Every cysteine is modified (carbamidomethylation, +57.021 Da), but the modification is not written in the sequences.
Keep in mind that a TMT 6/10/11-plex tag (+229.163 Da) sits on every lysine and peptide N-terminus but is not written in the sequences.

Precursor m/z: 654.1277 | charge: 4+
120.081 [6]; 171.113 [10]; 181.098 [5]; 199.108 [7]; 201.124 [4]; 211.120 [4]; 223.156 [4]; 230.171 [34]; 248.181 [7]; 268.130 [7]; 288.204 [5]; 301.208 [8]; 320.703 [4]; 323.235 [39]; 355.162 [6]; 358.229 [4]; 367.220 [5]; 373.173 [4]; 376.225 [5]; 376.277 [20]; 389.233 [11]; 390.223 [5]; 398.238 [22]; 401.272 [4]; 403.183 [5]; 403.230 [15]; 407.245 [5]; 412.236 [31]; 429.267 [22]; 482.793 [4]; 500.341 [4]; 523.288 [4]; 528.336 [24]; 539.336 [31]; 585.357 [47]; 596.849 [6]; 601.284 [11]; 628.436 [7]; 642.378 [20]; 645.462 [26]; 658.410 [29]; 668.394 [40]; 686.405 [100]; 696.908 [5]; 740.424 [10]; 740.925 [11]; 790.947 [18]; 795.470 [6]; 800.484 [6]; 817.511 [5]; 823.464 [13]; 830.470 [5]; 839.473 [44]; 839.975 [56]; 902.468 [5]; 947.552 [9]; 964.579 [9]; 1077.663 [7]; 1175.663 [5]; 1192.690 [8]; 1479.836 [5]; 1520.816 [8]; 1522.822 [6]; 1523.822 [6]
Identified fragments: 120.08 imm. F, 171.11 internal AV, 181.10 internal PT-H2O, 199.11 internal PT, 201.12 internal SL, 230.17 whole tag, 301.21 b1, 323.24 y3^2, 358.23 b2, 373.17 internal PTSS, 376.28 y1, 398.24 y8^3, 401.27 a3, 403.18 internal SSLD, 403.23 b7-H2O^2, 412.24 b7^2, 429.27 b3, 482.79 y6^2, 500.34 a4, 528.34 b4, 539.34 y7^2, 585.36 b5, 596.85 y8^2, 601.28 internal PTSSLD, 628.44 y3-NH3, 645.46 y3, 658.41 a6, 668.39 b6-H2O, 686.41 b6, 696.91 y10^2, 740.42 y11^2, 740.93 y11^2 M+1, 790.95 y12^2, 795.47 a7, 800.48 y5-NH3, 817.51 y5, 823.46 b7, 830.47 y13-H2O^2, 839.47 y13^2, 839.98 y13^2 M+1, 947.55 y6-NH3, 964.58 y6, 1077.66 y7, 1175.66 y8-NH3, 1192.69 y8, 1479.84 y11
Proposed sequence: AGAVGTHLPTSSLDIFGDLRK (confident, 99%)
Mods: only the fixed ones; Backbone bonds with an ion: 17 of 20; Organism: Mus musculus; Neutral mass: 2612.482 Da; Stretches of unproven order: S12-L13, G17-D18, L19-R20

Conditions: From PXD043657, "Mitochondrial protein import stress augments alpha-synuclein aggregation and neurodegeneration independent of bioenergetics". Species of origin: Mus musculus. Sample details: material: spinal cord, Triton X-100 insoluble fraction; extract: 0.5% Triton X-100 insoluble fraction. Peptides were produced with trypsin as the protease. The mass spectrometer used for acquisition was Orbitrap Fusion Lumos.